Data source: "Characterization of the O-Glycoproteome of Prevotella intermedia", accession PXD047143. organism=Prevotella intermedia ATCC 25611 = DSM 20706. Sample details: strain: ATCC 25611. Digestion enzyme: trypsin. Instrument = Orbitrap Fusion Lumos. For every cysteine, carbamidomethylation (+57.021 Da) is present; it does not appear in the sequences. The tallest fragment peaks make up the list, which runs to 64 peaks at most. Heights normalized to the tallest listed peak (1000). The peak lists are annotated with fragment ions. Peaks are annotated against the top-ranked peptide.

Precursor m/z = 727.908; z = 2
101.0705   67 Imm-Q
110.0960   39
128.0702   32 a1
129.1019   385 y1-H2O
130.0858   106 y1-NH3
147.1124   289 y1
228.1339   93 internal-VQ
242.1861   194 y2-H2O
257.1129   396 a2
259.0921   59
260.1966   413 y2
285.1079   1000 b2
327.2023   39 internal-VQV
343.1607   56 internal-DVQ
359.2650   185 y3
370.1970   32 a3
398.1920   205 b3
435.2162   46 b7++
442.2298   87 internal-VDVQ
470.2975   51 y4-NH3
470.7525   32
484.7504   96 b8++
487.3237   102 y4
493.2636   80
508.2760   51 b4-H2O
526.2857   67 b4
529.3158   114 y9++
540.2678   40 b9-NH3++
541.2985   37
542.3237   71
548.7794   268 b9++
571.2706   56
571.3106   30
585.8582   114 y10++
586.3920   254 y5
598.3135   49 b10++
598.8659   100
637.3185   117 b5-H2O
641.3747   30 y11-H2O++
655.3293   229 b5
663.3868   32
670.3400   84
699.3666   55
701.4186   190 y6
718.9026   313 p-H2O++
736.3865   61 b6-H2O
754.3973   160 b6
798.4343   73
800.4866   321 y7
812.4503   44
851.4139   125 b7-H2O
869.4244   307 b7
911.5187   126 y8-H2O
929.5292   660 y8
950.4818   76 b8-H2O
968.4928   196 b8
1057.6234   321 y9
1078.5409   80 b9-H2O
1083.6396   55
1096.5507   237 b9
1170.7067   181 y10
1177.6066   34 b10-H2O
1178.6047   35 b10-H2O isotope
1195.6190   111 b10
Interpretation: (+26.02)-EELKEVDVQVLK
How sure: 0.75
Next best: another sequence or form (confidence 0.25)
Precursor neutral mass: 1453.801 Da